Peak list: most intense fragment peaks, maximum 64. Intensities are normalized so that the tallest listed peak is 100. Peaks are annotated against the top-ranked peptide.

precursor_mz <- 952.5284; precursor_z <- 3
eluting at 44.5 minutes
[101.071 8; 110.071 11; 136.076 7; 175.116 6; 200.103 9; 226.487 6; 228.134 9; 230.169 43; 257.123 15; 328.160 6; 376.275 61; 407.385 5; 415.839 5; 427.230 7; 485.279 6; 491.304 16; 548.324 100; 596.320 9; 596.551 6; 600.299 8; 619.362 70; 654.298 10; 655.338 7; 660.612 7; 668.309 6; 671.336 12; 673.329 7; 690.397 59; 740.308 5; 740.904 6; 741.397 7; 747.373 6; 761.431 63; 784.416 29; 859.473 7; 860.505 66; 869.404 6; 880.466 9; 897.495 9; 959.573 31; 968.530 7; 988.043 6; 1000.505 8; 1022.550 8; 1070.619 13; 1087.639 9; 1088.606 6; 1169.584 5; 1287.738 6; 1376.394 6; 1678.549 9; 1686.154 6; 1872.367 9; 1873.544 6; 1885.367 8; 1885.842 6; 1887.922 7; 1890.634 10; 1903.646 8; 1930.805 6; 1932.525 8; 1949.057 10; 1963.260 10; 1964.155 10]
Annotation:
  101.07 Q immonium
  200.10 int(AQ)
  228.13 int(LN)
  230.17 intact tag
  257.12 int(QQ)
  328.16 int(AQQ)
  376.28 y1
  427.23 int(AQQV)
  491.30 y2
  548.32 y3
  619.36 y4
  654.30 b7-NH3
  671.34 b7
  690.40 y5
  761.43 y6
  784.42 b8
  860.51 y7
  880.47 b9-NH3
  897.50 b9
  959.57 y8
  968.53 b10
  1022.55 b11-NH3
  1070.62 y9-NH3
  1087.64 y9
Peptide matches:
* LADSGLNIIAATSLTGAAQQVVAAAGDK(+229.16)	probable
Theoretical neutral mass: 2854.5603 Da; Mass error: +1.1 ppm; Bonds covered: 13 of 27; Neutral mass: 2854.563 Da; Order taken from the database: L1-N7, A11-Q19

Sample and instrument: A single TMT-labelled proteomics run of an Erwinia sample, apparently testing acquisition settings (Top10 HCD, isolation width 2, stepped collision energy 45, 60 min gradient). Proteolysis: trypsin. Fragmented using HCD.